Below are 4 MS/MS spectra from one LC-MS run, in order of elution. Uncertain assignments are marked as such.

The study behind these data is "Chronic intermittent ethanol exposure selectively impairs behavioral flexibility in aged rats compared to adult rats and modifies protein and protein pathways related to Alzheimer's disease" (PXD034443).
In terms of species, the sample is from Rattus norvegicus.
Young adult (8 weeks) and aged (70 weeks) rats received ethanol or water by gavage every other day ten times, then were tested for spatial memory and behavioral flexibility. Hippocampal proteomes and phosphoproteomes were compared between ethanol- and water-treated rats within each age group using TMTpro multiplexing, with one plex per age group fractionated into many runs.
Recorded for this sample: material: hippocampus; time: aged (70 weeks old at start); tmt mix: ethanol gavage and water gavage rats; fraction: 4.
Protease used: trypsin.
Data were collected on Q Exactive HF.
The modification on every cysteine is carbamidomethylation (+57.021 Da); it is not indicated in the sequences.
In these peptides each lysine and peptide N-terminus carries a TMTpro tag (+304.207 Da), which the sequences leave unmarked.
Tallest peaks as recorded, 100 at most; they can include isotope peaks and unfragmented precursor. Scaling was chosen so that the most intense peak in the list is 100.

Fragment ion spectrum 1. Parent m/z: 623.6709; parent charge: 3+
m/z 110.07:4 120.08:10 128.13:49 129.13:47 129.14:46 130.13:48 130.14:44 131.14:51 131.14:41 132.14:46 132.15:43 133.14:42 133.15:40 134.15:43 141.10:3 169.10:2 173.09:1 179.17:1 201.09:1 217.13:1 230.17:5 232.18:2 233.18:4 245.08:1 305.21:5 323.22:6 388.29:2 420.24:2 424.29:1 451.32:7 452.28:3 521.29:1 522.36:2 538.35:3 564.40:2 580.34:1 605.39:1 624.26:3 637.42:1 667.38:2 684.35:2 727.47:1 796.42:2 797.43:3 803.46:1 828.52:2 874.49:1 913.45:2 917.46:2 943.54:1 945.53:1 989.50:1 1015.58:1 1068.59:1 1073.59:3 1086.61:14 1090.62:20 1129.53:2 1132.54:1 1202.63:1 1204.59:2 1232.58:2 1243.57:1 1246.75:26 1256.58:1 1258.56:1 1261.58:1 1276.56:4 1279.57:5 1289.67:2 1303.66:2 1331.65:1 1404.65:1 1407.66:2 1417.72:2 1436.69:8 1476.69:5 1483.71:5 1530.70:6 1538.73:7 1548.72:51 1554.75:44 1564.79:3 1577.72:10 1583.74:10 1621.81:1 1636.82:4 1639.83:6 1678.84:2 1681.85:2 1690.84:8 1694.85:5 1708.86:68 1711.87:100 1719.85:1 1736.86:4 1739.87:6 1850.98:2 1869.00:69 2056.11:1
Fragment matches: no assignments
Leading candidate: no peptide assigned

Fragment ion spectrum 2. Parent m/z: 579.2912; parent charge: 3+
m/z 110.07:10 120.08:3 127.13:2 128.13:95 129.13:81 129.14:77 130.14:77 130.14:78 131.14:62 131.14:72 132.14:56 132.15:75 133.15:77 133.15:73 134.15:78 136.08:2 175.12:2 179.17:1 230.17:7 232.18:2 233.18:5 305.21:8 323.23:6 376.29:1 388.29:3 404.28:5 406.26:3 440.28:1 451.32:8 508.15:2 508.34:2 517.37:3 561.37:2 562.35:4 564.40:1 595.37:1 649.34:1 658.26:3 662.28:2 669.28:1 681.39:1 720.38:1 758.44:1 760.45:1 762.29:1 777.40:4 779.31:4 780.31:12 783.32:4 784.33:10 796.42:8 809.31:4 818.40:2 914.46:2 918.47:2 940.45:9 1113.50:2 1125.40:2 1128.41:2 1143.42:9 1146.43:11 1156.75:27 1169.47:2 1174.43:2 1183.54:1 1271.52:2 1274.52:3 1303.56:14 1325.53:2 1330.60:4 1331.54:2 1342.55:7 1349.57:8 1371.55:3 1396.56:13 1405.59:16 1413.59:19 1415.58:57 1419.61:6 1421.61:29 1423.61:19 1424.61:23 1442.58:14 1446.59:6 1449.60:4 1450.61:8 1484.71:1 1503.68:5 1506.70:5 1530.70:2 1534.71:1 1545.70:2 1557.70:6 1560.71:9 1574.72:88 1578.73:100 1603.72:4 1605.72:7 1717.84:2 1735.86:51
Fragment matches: y1+ = 451.32; y2+ = 508.34; y3+ = 595.37; y4+ = 758.44; y5+ = 918.47; y7+ = 1183.54; y8+ = 1330.60; b1+ = 406.26; b3+ = 681.39; b4+ = 818.40; precursor+ = 1735.86; Imm-F = 120.08; Imm-Y = 136.08; cleaved tag = 305.21; reporter ion = 127.13; reporter ion = 128.13; reporter ion = 129.13; reporter ion = 129.14; reporter ion = 130.14; reporter ion = 130.14; reporter ion = 131.14; reporter ion = 131.14; reporter ion = 132.14; reporter ion = 132.15; reporter ion = 133.15; reporter ion = 133.15; reporter ion = 134.15
Leading candidate: TFQDCYSGK and a sodium ion in place of a proton (+21.982 Da), position not fixed by the fragments
Conf.: tentative, 40%
Other possibilities: none of these [tentative, 60%]

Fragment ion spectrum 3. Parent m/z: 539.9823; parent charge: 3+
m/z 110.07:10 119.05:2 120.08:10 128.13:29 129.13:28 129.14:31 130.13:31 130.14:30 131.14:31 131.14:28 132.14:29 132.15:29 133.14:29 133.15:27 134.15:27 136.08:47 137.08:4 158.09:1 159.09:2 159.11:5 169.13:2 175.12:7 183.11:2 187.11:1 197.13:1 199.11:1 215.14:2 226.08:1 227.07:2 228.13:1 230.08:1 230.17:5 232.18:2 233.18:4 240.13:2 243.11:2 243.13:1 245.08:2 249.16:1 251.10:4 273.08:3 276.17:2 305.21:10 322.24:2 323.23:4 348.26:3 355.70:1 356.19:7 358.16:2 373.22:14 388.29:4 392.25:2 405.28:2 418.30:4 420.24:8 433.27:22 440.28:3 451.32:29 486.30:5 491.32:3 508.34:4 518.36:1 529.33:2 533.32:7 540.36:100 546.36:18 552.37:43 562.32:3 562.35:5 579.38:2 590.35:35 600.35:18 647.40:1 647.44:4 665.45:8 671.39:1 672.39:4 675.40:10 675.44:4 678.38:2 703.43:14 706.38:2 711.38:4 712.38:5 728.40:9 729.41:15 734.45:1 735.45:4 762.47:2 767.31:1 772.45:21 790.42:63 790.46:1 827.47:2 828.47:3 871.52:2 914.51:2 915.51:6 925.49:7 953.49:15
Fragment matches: y1+ = 175.12; y2+ = 276.17; y3+ = 373.22; y4+ = 486.30; y5+ = 600.35; y6+ = 728.40; y7+ = 827.47; y8+ = 914.51; b1+ = 420.24; b2+ = 533.32; b3+ = 590.35; b4+ = 703.43; b5+ = 790.46; y1-NH3+ = 158.09; y3-NH3+ = 356.19; y6-NH3+ = 711.38; y6-H2O++ = 355.70; b5-H2O+ = 772.45; b6-H2O+ = 871.52; a1+ = 392.25; a3+ = 562.35; a4+ = 675.44; a5+ = 762.47; cleaved tag = 305.21; reporter ion = 128.13; reporter ion = 129.13; reporter ion = 129.14; reporter ion = 130.13; reporter ion = 130.14; reporter ion = 131.14; reporter ion = 131.14; reporter ion = 132.14; reporter ion = 132.15; reporter ion = 133.14; reporter ion = 133.15; reporter ion = 134.15; y6-NH3+ M+1 = 712.38; y6+ M+1 = 729.41; y7+ M+1 = 828.47; y8+ M+1 = 915.51
Leading candidate: DLGLSVQNLPTR picked at isotope +1
Conf.: firm, 99%
Other possibilities: none found
Bond coverage: 11 of 11
Protein match: RCG49295, isoform CRA_h (Pcdhgb2, A6J391)

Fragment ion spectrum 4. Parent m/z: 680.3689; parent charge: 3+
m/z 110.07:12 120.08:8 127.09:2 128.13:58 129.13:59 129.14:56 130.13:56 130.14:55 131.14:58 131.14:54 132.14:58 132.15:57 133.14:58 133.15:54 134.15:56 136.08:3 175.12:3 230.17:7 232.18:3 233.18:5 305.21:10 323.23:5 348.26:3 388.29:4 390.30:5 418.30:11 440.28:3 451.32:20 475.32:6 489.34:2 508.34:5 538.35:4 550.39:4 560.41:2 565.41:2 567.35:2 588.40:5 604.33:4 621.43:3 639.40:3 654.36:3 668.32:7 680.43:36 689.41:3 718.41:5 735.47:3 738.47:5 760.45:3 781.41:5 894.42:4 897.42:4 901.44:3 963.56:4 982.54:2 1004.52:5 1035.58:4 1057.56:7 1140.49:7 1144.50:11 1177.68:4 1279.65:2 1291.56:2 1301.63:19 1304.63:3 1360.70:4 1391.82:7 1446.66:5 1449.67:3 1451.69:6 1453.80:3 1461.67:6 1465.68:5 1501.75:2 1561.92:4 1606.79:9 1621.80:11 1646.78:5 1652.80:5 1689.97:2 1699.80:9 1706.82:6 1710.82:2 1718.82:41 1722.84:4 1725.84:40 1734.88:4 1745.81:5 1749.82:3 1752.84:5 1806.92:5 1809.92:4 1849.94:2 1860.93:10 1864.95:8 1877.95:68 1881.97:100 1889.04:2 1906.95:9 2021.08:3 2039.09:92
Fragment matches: y1+ = 451.32; y2+ = 538.35; y3+ = 639.40; y4+ = 738.47; y6+ = 1004.52; y9+ = 1304.63; y10+ = 1451.69; y12+ = 1621.80; b1+ = 418.30; b2+ = 475.32; b3+ = 588.40; b4+ = 735.47; b7+ = 1035.58; b9+ = 1301.63; b11+ = 1501.75; a1+ = 390.30; a3+ = 560.41; precursor+ = 2039.09; Imm-F = 120.08; cleaved tag = 305.21; reporter ion = 128.13; reporter ion = 129.13; reporter ion = 129.14; reporter ion = 130.13; reporter ion = 130.14; reporter ion = 131.14; reporter ion = 131.14; reporter ion = 132.14; reporter ion = 132.15; reporter ion = 133.14; reporter ion = 133.15; reporter ion = 134.15
Leading candidate: IGIFGQDEDVTSK with a sodium ion in place of a proton (+21.982 Da) (unlocalised)
Conf.: good, 90%
Other possibilities: none found